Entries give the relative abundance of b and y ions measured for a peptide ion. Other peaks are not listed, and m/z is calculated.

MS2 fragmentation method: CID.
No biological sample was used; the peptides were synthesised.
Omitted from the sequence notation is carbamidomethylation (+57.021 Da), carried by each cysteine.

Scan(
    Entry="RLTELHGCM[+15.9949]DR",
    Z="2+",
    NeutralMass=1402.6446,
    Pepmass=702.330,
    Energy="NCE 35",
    peaks=[(270.1924, 1, "b2"), (290.1459, 5, "y2"), (327.6203, 3, "y5++"), (371.2401, 3, "b3"), (484.2426, 4, "b8++"), (500.2827, 53, "b4"), (557.7603, 4, "b9++"), (597.2119, 4, "y4"), (613.3668, 19, "b5"), (615.2737, 21, "b10++"), (624.2790, 15, "y10++"), (654.2334, 33, "y5"), (750.4257, 21, "b6"), (791.2923, 8, "y6"), (807.4471, 4, "b7"), (904.3764, 36, "y7"), (967.4778, 4, "b8"), (1033.4189, 4, "y8"), (1134.4667, 4, "y9"), (1229.5402, 100, "b10"), (1247.5507, 17, "y10")]
)

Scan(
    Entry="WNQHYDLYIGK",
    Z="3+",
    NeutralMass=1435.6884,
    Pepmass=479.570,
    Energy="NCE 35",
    peaks=[(147.1128, 2, "y1"), (159.1128, 8, "y3++"), (204.1343, 12, "y2"), (240.6445, 4, "y4++"), (283.6271, 14, "b4++"), (297.1865, 2, "y5++"), (301.1295, 3, "b2"), (317.2183, 23, "y3"), (365.1588, 3, "b5++"), (422.6723, 4, "b6++"), (436.2316, 15, "y7++"), (480.2816, 9, "y4"), (504.7611, 13, "y8++"), (560.7460, 14, "b8++"), (566.2470, 4, "b4"), (568.7904, 15, "y9++"), (593.3657, 20, "y5"), (617.2880, 27, "b9++"), (625.8118, 100, "y10++"), (645.7988, 12, "b10++"), (708.3926, 14, "y6"), (871.4560, 9, "y7"), (1008.5149, 2, "y8")]
)

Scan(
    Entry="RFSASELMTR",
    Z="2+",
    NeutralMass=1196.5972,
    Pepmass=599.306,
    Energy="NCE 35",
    peaks=[(175.1190, 22, "y1"), (275.1426, 4, "b5++"), (276.1666, 7, "y2"), (339.6639, 37, "b6++"), (391.2088, 4, "b3"), (396.2060, 4, "b7++"), (407.2071, 7, "y3"), (461.7262, 4, "b8++"), (462.2459, 7, "b4"), (512.2501, 11, "b9++"), (520.2912, 100, "y4"), (521.2553, 26, "y9++"), (549.2780, 15, "b5"), (649.3338, 7, "y5"), (678.3206, 93, "b6"), (736.3658, 11, "y6"), (791.4046, 52, "b7"), (807.4029, 15, "y7"), (894.4349, 48, "y8"), (922.4451, 59, "b8"), (1023.4928, 74, "b9"), (1041.5034, 78, "y9")]
)

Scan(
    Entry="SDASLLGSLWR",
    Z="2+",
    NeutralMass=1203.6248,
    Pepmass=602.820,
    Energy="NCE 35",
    peaks=[(175.1190, 1, "y1"), (203.0663, 2, "b2"), (274.1034, 3, "b3"), (361.1354, 30, "b4"), (474.2195, 25, "b5"), (501.7902, 9, "y9++"), (559.3036, 4, "y10++"), (561.3143, 21, "y4"), (587.3035, 50, "b6"), (618.3358, 100, "y5"), (644.3250, 10, "b7"), (731.3570, 52, "b8"), (844.4411, 19, "b9"), (931.5359, 7, "y8"), (1002.5731, 3, "y9"), (1030.5204, 7, "b10")]
)

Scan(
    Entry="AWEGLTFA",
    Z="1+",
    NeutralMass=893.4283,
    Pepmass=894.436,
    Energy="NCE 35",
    peaks=[(387.1663, 2, "b3"), (444.1878, 2, "b4"), (508.2766, 7, "y5"), (557.2719, 29, "b5"), (637.3192, 16, "y6"), (658.3195, 57, "b6"), (805.3879, 100, "b7"), (823.3985, 9, "y7")]
)

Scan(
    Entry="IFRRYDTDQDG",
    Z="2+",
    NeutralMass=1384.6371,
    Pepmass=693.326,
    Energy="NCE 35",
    peaks=[(319.1248, 1, "y3"), (426.2298, 29, "b6++"), (476.7536, 2, "b7++"), (485.1991, 2, "y8++"), (534.2671, 100, "b8++"), (563.2496, 2, "y9++"), (573.3620, 1, "b4"), (598.2964, 4, "b9++"), (655.8098, 68, "b10++"), (851.4523, 5, "b6"), (1067.5269, 2, "b8")]
)

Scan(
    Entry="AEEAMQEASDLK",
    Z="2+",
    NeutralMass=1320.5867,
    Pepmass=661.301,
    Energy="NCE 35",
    peaks=[(201.0870, 18, "b2"), (260.1969, 31, "y2"), (330.1296, 38, "b3"), (331.6714, 6, "y6++"), (375.2238, 26, "y3"), (395.7007, 1, "y7++"), (401.1667, 31, "b4"), (461.2209, 6, "y8++"), (462.2558, 79, "y4"), (496.7395, 2, "y9++"), (532.2072, 30, "b5"), (533.2930, 56, "y5"), (561.2608, 36, "y10++"), (625.7821, 7, "y11++"), (789.3083, 20, "b7"), (790.3941, 100, "y7"), (860.3455, 34, "b8"), (921.4346, 60, "y8"), (947.3775, 28, "b9"), (992.4717, 63, "y9"), (1062.4044, 25, "b10"), (1121.5143, 31, "y10"), (1175.4885, 53, "b11")]
)

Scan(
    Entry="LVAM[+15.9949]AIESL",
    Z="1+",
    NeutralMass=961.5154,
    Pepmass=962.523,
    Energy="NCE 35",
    peaks=[(431.2323, 9, "b4"), (461.2606, 4, "y4"), (502.2694, 27, "b5"), (532.2977, 12, "y5"), (615.3535, 78, "b6"), (679.3331, 10, "y6"), (744.3961, 100, "b7"), (750.3702, 25, "y7"), (831.4280, 86, "b8"), (849.4387, 5, "y8")]
)

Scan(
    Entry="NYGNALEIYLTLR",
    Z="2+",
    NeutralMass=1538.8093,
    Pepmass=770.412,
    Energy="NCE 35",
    peaks=[(278.1135, 12, "b2"), (288.2030, 7, "y2"), (335.1350, 7, "b3"), (389.2507, 30, "y3"), (449.1779, 8, "b4"), (502.3347, 36, "y4"), (520.2150, 27, "b5"), (631.8588, 5, "y11++"), (633.2991, 15, "b6"), (665.3981, 79, "y5"), (713.3904, 25, "y12++"), (762.3417, 53, "b7"), (778.4822, 49, "y6"), (875.4258, 18, "b8"), (907.5247, 100, "y7"), (1020.6088, 90, "y8"), (1038.4891, 14, "b9"), (1091.6459, 40, "y9"), (1151.5731, 16, "b10"), (1205.6888, 18, "y10"), (1252.6208, 7, "b11"), (1262.7103, 75, "y11"), (1365.7048, 3, "b12")]
)

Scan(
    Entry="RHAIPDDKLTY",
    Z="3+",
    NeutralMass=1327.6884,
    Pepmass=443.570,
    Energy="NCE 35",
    peaks=[(182.0812, 3, "y1"), (183.1059, 1, "b3++"), (239.6479, 10, "b4++"), (294.1673, 2, "b2"), (365.2044, 7, "b3"), (426.2109, 100, "y7++"), (478.2885, 39, "b4"), (574.3146, 4, "b10++"), (575.3412, 3, "b5"), (851.4146, 10, "y7")]
)

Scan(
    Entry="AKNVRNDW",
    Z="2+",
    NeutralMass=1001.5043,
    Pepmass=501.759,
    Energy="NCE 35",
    peaks=[(200.1394, 13, "b2"), (205.0972, 9, "y1"), (285.1795, 3, "b5++"), (314.1823, 5, "b3"), (320.1241, 10, "y2"), (342.2010, 5, "b6++"), (399.7145, 100, "b7++"), (413.2507, 3, "b4"), (434.1670, 3, "y3"), (466.2408, 16, "y7++"), (569.3518, 9, "b5"), (590.2681, 11, "y4"), (683.3947, 12, "b6"), (689.3365, 16, "y5"), (798.4217, 17, "b7"), (803.3795, 61, "y6")]
)